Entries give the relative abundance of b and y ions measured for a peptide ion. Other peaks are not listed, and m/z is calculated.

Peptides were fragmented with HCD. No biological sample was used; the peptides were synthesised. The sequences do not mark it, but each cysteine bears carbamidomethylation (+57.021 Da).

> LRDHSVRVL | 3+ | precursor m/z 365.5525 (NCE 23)
132.1019	5	y(1)
261.6428	69	b(4)^2+
270.1924	2	b(2)
287.1896	9	y(5)^2+
305.1588	22	b(5)^2+
354.6930	2	b(6)^2+
355.7190	13	y(6)^2+
385.2194	16	b(3)
387.2714	26	y(3)
413.2325	3	y(7)^2+
432.7436	10	b(7)^2+
482.2778	8	b(8)^2+
486.3398	48	y(4)
491.2831	20	y(8)^2+
522.2783	28	b(4)
573.3719	100	y(5)
609.3104	3	b(5)

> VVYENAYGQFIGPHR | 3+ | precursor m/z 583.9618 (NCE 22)
199.1441	24	b(2)
233.6297	1	y(4)^2+
362.2074	2	b(3)
363.7059	1	y(6)^2+
409.2306	2	y(3)
456.2459	2	y(8)^2+
466.2521	10	y(4)
491.2500	1	b(4)
537.7776	5	y(9)^2+
573.2961	3	y(10)^2+
579.3362	4	y(5)
630.3176	10	y(11)^2+
676.3301	2	b(6)
694.8389	11	y(12)^2+
726.4045	3	y(6)
776.3706	100	y(13)^2+
825.9048	8	y(14)^2+
911.4846	3	y(8)
1024.4734	2	b(9)
1074.5480	1	y(9)
1171.5419	1	b(10)

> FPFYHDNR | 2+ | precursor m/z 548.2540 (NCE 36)
175.1190	19	y(1)
245.1284	54	b(2)
271.1275	22	y(4)^2+
289.1619	100	y(2)
352.6592	16	y(5)^2+
392.1969	6	b(3)
404.1888	18	y(3)
426.1934	19	y(6)^2+
474.7198	42	y(7)^2+
541.2477	53	y(4)
555.2602	3	b(4)
704.3110	86	y(5)
807.3461	2	b(6)
851.3795	85	y(6)
948.4323	20	y(7)

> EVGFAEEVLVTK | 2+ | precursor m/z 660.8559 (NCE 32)
147.1128	8	y(1)
229.1183	24	b(2)
248.1605	33	y(2)
286.1397	12	b(3)
347.2289	23	y(3)
433.2082	1	b(4)
460.3130	24	y(4)
518.2897	1	y(9)^2+
559.3813	14	y(5)
633.2878	5	b(6)
688.4240	27	y(6)
817.4666	55	y(7)
861.3989	2	b(8)
888.5037	100	y(8)
1035.5721	11	y(9)
1092.5935	65	y(10)

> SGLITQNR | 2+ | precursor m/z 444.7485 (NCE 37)
145.0608	8	b(2)
175.1190	15	y(1)
258.1448	23	b(3)
289.1619	7	y(2)
417.2205	15	y(3)
518.2681	100	y(4)
631.3522	60	y(5)
744.4363	5	y(6)
801.4577	2	y(7)

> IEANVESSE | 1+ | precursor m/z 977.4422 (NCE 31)
148.0604	10	y(1)
235.0925	14	y(2)
243.1339	82	b(2)
314.1711	45	b(3)
322.1245	15	y(3)
428.2140	100	b(4)
451.1671	15	y(4)
527.2824	86	b(5)
550.2355	12	y(5)
656.3250	13	b(6)
664.2784	5	y(6)
743.3570	7	b(7)